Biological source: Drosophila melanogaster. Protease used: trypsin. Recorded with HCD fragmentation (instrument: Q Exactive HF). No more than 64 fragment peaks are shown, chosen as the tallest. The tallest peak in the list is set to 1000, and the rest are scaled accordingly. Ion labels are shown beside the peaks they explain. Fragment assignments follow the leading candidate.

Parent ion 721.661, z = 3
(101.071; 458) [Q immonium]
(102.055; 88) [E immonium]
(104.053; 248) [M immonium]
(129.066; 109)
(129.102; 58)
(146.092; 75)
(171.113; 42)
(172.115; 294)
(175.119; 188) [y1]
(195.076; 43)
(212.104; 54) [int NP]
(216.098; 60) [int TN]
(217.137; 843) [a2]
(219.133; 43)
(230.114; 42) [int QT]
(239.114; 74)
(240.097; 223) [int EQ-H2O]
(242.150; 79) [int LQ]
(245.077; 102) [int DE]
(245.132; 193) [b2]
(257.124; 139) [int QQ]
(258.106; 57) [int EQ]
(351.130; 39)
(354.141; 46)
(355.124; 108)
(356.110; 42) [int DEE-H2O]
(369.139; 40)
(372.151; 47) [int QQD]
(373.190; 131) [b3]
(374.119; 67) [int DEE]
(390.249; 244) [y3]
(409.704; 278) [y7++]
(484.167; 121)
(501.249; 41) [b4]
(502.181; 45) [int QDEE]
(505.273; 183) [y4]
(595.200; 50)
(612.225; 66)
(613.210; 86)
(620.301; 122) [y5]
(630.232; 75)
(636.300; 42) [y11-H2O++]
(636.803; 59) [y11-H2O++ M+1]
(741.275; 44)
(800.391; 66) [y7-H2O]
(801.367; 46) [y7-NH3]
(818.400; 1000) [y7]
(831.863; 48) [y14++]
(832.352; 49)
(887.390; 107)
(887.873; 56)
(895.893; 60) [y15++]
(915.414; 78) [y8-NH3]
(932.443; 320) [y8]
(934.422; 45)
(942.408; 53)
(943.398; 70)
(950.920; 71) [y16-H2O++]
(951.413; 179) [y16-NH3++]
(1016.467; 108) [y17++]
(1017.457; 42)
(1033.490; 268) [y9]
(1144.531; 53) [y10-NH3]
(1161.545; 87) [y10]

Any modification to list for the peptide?
Negative.

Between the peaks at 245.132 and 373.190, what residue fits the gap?
Between the peaks lies a gap of 128.058, matching glutamine (Q), for which the residue mass is 128.059.

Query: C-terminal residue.
R, arginine.

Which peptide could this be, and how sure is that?
MLQQDEEQQTNPTDDSKR [0.99]

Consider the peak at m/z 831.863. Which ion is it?
m/z 831.863 corresponds to y14++, i.e. the last 14 residues (DEEQQTNPTDDSKR), charge 2+.

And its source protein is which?
Nuclear pore complex protein Nup205 (Nup205, Q8IQV9), residues 1839 to 1856.